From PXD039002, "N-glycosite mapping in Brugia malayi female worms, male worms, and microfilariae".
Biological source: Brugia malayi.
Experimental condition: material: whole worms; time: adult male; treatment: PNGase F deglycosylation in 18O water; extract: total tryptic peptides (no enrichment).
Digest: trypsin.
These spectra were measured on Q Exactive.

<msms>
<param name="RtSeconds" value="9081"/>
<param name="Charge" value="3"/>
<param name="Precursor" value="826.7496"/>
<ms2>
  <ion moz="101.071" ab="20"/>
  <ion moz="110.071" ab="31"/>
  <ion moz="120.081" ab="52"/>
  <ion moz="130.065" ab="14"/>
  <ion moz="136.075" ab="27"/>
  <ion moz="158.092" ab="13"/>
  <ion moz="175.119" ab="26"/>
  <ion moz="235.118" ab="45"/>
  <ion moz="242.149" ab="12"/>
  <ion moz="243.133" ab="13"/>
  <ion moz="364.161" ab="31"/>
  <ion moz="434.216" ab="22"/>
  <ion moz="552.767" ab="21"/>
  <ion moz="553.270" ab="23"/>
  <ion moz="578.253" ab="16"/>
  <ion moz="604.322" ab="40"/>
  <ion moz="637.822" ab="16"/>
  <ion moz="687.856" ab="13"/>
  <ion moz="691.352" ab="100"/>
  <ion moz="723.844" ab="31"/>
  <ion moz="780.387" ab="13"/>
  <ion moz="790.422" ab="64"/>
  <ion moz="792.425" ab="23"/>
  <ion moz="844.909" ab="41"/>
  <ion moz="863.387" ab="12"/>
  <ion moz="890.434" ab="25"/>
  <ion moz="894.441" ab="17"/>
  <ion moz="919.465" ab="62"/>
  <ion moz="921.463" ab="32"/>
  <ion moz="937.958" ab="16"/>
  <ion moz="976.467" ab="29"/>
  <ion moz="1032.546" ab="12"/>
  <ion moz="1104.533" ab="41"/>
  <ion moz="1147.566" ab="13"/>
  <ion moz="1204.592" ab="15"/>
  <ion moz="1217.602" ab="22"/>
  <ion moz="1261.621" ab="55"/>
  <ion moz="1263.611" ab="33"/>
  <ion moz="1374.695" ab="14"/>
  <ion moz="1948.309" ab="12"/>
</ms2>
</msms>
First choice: VDPHEIN[+0.9840]GLQIGGDLEVSGIQMR
Assignment confidence: fairly high, 90%
Precursor error: +2.0 ppm
Share of listed intensity explained: 72%
Bond coverage: 14 of 22
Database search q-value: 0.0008
Organism: Brugia malayi
Neutral mass: 2477.227 Da
Residues the ladder does not order: V1-E5, I6-G8, G19-I20, Q21-M22
Marked peaks: 790.422 (y7) | 919.465 (y8) | 1261.621 (y12) | 235.118 (int(PH)) | 844.909 (b16(2+)) | 1104.533 (b10) | 604.322 (y5) | 110.071 (imm. H) | 364.161 (int(PHE)) | 723.844 (b14(2+)) | 976.467 (b9) | 175.119 (y1) | 553.270 (b10(2+) iso1) | 434.216 (y3) | 1217.602 (b11) | 552.767 (b10(2+)) | 101.071 (imm. Q) | 894.441 (b17(2+)) | 637.822 (b12(2+)) | 578.253 (b5) | 937.958 (b18(2+)) | 1204.592 (y11) | 1374.695 (y13) | 687.856 (y13(2+)) | 1147.566 (y10) | 780.387 (b15(2+)) | 243.133 (int(EI)) | 158.092 (y1-17) | 242.149 (int(LQ)) | 863.387 (b8) | 1032.546 (y9)